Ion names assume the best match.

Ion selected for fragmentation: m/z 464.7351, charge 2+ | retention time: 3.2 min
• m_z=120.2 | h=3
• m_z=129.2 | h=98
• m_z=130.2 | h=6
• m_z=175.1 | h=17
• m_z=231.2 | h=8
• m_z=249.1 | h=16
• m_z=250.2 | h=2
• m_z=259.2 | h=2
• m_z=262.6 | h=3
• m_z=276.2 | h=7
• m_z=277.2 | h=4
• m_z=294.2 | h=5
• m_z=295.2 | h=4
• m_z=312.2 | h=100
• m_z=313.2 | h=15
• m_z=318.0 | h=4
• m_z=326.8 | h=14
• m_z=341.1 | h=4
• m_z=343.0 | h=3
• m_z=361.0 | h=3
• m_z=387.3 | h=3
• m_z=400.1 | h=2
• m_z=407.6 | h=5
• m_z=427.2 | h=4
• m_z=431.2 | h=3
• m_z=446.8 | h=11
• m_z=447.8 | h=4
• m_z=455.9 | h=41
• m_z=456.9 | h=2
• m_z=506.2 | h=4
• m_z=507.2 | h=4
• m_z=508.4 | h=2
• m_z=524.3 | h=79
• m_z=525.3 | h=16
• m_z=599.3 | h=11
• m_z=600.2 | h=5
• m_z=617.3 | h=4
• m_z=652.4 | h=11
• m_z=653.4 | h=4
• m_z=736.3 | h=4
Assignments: {"175.1": "y1 +R", "312.2": "y2 +H", "427.2": "y3 +D", "524.3": "y4 +P", "652.4": "y5 +K", "326.8": "y5^2+", "277.2": "b2 +EF", "617.3": "b5 +KPD", "294.2": "y2-H2O", "506.2": "y4-H2O", "259.2": "b2-H2O", "387.3": "b3-H2O", "599.3": "b5-H2O", "736.3": "b6-H2O", "249.1": "a2", "455.9": "parent-H2O^2+", "120.2": "imm(F)", "525.3": "y4 M+1", "653.4": "y5 M+1"}
Possible identities: {"EFKPDHR": "almost certain"}
Molecular formula: C41H61N13O12
Calculated monoisotopic mass: 927.4563 Da
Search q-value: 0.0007
Protein: Fibroblast growth factor receptor 1 (FGFR1, P11362)
Organism: Homo sapiens

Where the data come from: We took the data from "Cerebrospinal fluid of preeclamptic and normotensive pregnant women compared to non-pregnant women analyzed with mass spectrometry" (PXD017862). The material is from Homo sapiens. Experimental condition: material: cerebrospinal fluid. Peptides were produced with trypsin as the protease. The instrument was Orbitrap Fusion Lumos, and the fragmentation method was HCD. Fragment m/z values are accurate only to about 0.5.